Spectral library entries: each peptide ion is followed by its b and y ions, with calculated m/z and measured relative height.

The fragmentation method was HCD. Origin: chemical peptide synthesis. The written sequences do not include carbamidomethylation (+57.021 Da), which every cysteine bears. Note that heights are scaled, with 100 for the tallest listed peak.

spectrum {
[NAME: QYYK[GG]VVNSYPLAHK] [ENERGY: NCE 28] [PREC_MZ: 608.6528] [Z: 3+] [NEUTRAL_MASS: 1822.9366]
147.113 <5> = y1;
283.176 <12> = y5²⁺;
284.172 <13> = y2;
292.129 <6> = b2;
355.209 <7> = y3;
364.708 <3> = y6²⁺;
398.703 <2> = b5²⁺;
408.224 <2> = y7²⁺;
448.237 <2> = b6²⁺;
455.193 <3> = b3;
465.246 <6> = y8²⁺;
468.293 <5> = y4;
514.780 <5> = y9²⁺;
564.314 <2> = y10²⁺;
565.346 <100> = y5;
685.383 <4> = y11²⁺;
728.409 <15> = y6;
766.915 <8> = y12²⁺;
796.399 <3> = b5;
815.441 <21> = y7;
839.423 <1> = b13²⁺;
848.446 <3> = y13²⁺;
895.467 <2> = b6;
929.484 <29> = y8;
1028.552 <6> = y9;
1127.621 <2> = y10
}

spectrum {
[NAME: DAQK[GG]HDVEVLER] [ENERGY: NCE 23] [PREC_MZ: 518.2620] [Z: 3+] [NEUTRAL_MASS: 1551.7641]
175.119 <13> = y1;
187.071 <40> = b2;
258.661 <5> = y4²⁺;
304.162 <20> = y2;
315.130 <9> = b3;
347.667 <13> = b5²⁺;
405.180 <17> = b6²⁺;
417.246 <51> = y3;
454.715 <64> = b7²⁺;
498.759 <23> = y8²⁺;
516.314 <67> = y4;
519.236 <80> = b8²⁺;
568.770 <30> = b9²⁺;
619.828 <73> = y9²⁺;
625.312 <13> = b10²⁺;
645.357 <100> = y5;
683.857 <87> = y10²⁺;
694.327 <7> = b5;
719.376 <15> = y11²⁺;
744.425 <15> = y6;
809.354 <8> = b6;
908.422 <10> = b7;
1037.465 <7> = b8
}

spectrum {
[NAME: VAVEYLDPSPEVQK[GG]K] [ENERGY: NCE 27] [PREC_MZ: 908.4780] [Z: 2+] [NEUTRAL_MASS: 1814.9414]
147.113 <3> = y1;
171.113 <9> = b2;
270.181 <9> = b3;
389.251 <7> = y2;
399.224 <13> = b4;
513.783 <3> = y8²⁺;
517.309 <5> = y3;
562.287 <11> = b5;
571.296 <2> = y9²⁺;
616.378 <5> = y4;
675.371 <7> = b6;
709.370 <4> = y11²⁺;
773.891 <3> = y12²⁺;
790.398 <13> = b7;
823.425 <4> = y13²⁺;
835.425 <1> = b14²⁺;
842.473 <18> = y6;
929.505 <6> = y7;
974.483 <2> = b9;
1026.558 <100> = y8;
1141.585 <37> = y9;
1254.669 <18> = y10;
1417.732 <11> = y11;
1427.705 <1> = b13;
1546.775 <5> = y12
}

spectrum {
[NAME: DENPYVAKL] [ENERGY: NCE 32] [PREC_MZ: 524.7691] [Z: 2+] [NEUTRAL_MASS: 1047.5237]
132.102 <10> = y1;
245.077 <100> = b2;
260.197 <35> = y2;
331.234 <44> = y3;
345.713 <42> = y6²⁺;
359.120 <23> = b3;
402.734 <5> = y7²⁺;
430.302 <32> = y4;
456.173 <5> = b4;
593.366 <21> = y5;
619.236 <2> = b5;
690.419 <96> = y6;
718.304 <3> = b6;
789.341 <2> = b7;
804.461 <33> = y7
}